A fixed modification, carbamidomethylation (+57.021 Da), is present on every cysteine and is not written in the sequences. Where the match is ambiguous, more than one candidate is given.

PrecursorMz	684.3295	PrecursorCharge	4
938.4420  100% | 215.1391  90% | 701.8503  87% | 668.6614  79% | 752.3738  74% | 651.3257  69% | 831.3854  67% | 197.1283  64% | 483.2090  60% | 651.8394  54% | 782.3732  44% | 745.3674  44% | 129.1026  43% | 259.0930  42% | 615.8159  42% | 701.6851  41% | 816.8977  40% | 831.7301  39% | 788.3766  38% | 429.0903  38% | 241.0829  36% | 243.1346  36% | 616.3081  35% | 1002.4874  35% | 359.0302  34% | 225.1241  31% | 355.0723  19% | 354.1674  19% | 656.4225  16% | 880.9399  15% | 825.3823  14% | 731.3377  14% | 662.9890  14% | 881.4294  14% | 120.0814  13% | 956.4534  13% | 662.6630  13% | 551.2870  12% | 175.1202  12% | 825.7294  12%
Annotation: 175.12 y1+, 215.14 a2+, 225.12 b2-H2O+, 241.08 int. EE-H2O, 243.13 b2+, 259.09 int. EE, 354.17 b3-H2O+, 483.21 b4-H2O+, 551.29 y9++, 615.82 y10++, 651.33 y11++, 668.66 y17+++, 701.69 y18+++, 701.85 y12++, 731.34 b6+, 745.37 y19+++, 752.37 y13++, 788.38 y20+++, 816.90 y14++, 831.39 y21+++, 880.94 y15++, 938.44 y16++, 956.45 b8-H2O+, 1002.49 y17++
Potential peptides:
1. ELEEMVKDQETTAEQALEEEARR: 99%
Chemical formula: C111H184N32O46S; Mass error: +4.6 ppm; Intensity explained: 70%; From protein: Rab11 family-interacting protein 4 (RAB11FIP4, Q86YS3); Position in protein: 381-403; Stretches of unproven order: E1-L2, Q15-R22

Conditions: The sample was sourced from Homo sapiens. The fragments were produced by HCD.